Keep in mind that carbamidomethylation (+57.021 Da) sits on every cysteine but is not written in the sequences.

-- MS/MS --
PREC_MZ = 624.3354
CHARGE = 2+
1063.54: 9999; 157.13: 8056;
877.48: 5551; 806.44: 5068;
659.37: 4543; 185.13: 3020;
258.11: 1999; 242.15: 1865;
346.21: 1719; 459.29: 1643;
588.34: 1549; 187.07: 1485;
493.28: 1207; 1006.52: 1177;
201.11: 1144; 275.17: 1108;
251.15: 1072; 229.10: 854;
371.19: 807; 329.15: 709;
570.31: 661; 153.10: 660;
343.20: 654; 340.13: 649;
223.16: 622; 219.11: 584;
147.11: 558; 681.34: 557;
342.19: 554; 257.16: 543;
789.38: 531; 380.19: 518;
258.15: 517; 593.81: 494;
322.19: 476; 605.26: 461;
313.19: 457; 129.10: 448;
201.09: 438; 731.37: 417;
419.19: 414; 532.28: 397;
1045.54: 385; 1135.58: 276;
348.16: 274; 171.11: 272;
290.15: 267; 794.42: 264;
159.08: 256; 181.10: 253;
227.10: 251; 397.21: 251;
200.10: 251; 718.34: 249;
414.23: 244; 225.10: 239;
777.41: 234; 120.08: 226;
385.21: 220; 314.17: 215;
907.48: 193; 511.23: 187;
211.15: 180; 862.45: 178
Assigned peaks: 147.11 is y1 +K, 275.17 is y2 +Q, 346.21 is y3 +A, 459.29 is y4 +L, 588.34 is y5 +E, 659.37 is y6 +A, 806.44 is y7 +F, 877.48 is y8 +A, 1006.52 is y9 +E, 1063.54 is y10 +G, 532.28 is y10^2, 185.13 is b2 +AL, 242.15 is b3 +G, 371.19 is b4 +E, 789.38 is b8, 129.10 is y1-H2O, 257.16 is y2-H2O, 258.15 is y2-NH3, 1045.54 is y10-H2O, 157.13 is a2, 343.20 is a4, 159.08 is internal-GE-CO, 171.11 is internal-LG, 187.07 is internal-GE, 200.10 is internal-AQ, 201.09 is internal-EA, 219.11 is internal-AF, 258.11 is internal-GEA, 290.15 is internal-AFA, 313.19 is internal-LAQ, 314.17 is internal-AEL, 348.16 is internal-EAF, 385.21 is internal-AELA, 419.19 is internal-EAFA, 120.08 is Imm-F
Hits: {"ALGEAFAELAQK": "99%"}
Modified residues: none
Calculated monoisotopic mass: 1246.6558 Da
Mass error: +0.4 ppm
Share of listed intensity explained: 80%
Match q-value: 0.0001
Organism: Trichoplusia ni
Order not shown by the fragments: A1-L2

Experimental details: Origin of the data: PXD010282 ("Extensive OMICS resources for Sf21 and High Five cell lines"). Organisms in this study: Spodoptera frugiperda and Trichoplusia ni. Sample conditions: strain: High Five; material: cells; extract: tryptic peptides, high pH reversed-phase prefractionated; method: MaxQuant Andromeda peak list, HCD FTMS. Digestion of the proteins employed trypsin. Processing: isotope clusters collapsed and converted to charge 1; other peaks left as measured.